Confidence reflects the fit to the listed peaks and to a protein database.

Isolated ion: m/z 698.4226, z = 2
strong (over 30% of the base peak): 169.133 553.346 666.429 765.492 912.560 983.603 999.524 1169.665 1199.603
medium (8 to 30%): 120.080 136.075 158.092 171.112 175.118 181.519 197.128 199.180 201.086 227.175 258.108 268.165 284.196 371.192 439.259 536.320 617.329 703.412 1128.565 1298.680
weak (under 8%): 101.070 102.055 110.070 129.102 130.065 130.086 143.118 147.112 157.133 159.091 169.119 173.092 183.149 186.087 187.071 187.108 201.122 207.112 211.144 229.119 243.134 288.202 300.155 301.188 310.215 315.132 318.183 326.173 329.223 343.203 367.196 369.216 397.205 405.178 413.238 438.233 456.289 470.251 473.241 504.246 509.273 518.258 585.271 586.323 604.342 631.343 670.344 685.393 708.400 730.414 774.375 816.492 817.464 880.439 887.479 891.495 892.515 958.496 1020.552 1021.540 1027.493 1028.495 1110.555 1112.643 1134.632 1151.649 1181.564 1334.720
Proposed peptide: LLGEAFVLPPALR
Confidence: 99%
Modifications: none
Formula: C67H110N16O16
Theoretical neutral mass: 1394.8286 Da
Precursor error: +1.5 ppm
Explained intensity: 55%
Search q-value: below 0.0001
From protein: DEAD box protein 1 (TGME49_207430, S8FF75)
Species: Toxoplasma gondii
Stretches of unproven order: P10-A11
Peak annotations: 553.346 y5, 912.560 y8, 666.429 y6, 1169.665 y11, 765.492 y7, 983.603 y9, 199.180 a2, 120.080 immonium F, 175.118 y1, 227.175 b2, 258.108 internal GEA, 371.192 internal LGEA, 158.092 y1-NH3, 536.320 y5-NH3, 284.196 b3, 171.112 internal LG, 201.086 internal EA, 456.289 y4, 730.414 b7, 1112.643 y10, 300.155 internal LGE, 187.071 internal GE, 102.055 immonium E, 318.183 internal AFV, 143.118 internal LG-CO, 631.343 b6, 405.178 internal GEAF, 183.149 internal LP-CO, 413.238 b4, 1151.649 y11-H2O, 288.202 y2, 211.144 internal LP, 173.092 internal EA-CO

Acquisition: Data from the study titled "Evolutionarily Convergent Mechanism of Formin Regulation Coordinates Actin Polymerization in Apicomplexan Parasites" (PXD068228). The sample was prepared from Toxoplasma gondii ME49. Recorded for this sample: strain: ME49; extract: in-gel tryptic digest. Proteolysis was carried out with trypsin. These spectra were measured on Orbitrap Eclipse.